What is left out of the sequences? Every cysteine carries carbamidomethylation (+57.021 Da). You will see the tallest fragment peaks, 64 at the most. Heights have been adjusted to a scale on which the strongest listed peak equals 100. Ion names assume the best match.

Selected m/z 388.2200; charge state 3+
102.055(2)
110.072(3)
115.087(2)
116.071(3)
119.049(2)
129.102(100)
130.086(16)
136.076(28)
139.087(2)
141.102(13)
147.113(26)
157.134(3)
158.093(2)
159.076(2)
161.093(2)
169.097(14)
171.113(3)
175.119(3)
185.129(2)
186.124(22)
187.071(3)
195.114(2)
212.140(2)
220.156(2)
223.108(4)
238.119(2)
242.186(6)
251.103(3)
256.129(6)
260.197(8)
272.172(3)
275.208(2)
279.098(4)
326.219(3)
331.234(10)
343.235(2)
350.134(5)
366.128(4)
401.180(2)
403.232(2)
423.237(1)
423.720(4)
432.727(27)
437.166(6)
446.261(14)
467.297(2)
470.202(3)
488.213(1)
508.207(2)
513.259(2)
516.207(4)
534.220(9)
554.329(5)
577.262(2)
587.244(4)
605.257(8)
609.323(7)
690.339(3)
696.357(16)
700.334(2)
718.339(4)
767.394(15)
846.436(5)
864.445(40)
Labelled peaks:
- y1-H2O, 129.102
- y1-NH3, 130.086
- imm(Y), 136.076
- b3-H2O²⁺, 141.102
- y1, 147.113
- int. AI-CO, 157.134
- int. AS, 159.076
- int. PA, 169.097
- b2, 171.113
- int. AI, 185.129
- int. GK, 186.124
- int. DA, 187.071
- int. SY-CO, 223.108
- int. PAS-H2O, 238.119
- y2-H2O, 242.186
- int. SY, 251.103
- int. PAS, 256.129
- y2, 260.197
- int. YD, 279.098
- y3, 331.234
- int. YDA, 350.134
- int. SYD, 366.128
- y8-H2O²⁺, 423.720
- y8²⁺, 432.727
- int. ASYD, 437.166
- y4, 446.261
- b5, 467.297
- int. PASYD, 534.220
- b6, 554.329
- int. PASYDA, 605.257
- y5, 609.323
- y6, 696.357
- y7, 767.394
- y8-H2O, 846.436
- y8, 864.445
Best hit: LGKPASYDAIK
Assignment confidence: very strong, 99%
Lower-ranked matches: n/a
Theoretical neutral mass: 1161.6394 Da | Precursor error: -1.0 ppm | Share of listed intensity explained: 87% | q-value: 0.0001 | Order not fixed by the main ion series: L1-G2

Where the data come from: Cleaved with trypsin. Instrument: Q Exactive, HCD.